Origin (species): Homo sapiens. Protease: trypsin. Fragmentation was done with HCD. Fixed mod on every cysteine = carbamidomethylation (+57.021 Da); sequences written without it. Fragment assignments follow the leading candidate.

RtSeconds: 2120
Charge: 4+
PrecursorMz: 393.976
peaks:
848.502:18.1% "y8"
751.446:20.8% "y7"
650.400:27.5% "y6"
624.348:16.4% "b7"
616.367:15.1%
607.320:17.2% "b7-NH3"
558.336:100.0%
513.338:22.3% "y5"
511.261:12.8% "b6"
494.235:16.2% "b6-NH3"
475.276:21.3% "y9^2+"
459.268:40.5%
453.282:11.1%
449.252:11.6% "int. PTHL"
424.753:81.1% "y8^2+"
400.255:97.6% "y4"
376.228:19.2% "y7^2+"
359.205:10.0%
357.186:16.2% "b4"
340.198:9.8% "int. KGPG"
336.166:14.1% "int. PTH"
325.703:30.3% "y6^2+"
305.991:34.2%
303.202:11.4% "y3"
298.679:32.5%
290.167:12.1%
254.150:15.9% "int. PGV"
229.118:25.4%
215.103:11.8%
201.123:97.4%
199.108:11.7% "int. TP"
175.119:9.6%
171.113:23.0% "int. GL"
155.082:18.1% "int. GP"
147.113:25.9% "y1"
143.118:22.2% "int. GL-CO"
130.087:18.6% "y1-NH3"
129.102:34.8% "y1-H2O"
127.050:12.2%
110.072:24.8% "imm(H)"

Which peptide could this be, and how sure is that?
GNKGPGLTPTHLPGVK [0.99]